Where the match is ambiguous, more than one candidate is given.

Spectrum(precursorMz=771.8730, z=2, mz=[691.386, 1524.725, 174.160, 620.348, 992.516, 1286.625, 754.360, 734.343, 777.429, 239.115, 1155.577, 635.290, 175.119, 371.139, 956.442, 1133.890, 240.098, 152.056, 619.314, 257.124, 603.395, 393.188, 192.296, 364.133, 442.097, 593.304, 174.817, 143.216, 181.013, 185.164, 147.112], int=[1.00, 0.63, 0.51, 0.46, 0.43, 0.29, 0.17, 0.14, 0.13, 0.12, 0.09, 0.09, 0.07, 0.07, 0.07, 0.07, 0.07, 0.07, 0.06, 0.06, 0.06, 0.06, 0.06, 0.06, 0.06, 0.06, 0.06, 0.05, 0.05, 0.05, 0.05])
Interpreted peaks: 175.119: y1 +R, 393.188: y3 +MS, 593.304: y5 +SI, 777.429: y7 +AL, 992.516: y9 +SQ, 1155.577: y10 +Y, 1286.625: y11 +M, 257.124: b2 +QQ, 635.290: y11-NH3²⁺, 239.115: b2-H2O, 240.098: b2-NH3, 371.139: b3-NH3
Candidates, best first:
#1 QQMYSQALSIMSR (confidence 99%)
Modifications: none
Precursor error: -1.0 ppm
Intensity explained: 30%
Bonds covered: 7 of 12
Protein match: Poly(U)-binding-splicing factor rnp-6 (rnp-6, Q9N3S4)
Residues: 91-103
Species: Caenorhabditis elegans

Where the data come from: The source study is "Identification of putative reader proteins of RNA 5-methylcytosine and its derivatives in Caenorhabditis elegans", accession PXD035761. Sample species: Caenorhabditis elegans. The sample: material: whole worm lysate, RNA bait pulldown; time: gravid adult; medium: NGM plates with E. coli HB101. The protease here was trypsin. Tandem mass spectra were obtained on Q Exactive. Fragments with a clear isotope pattern were recalculated as singly charged ions.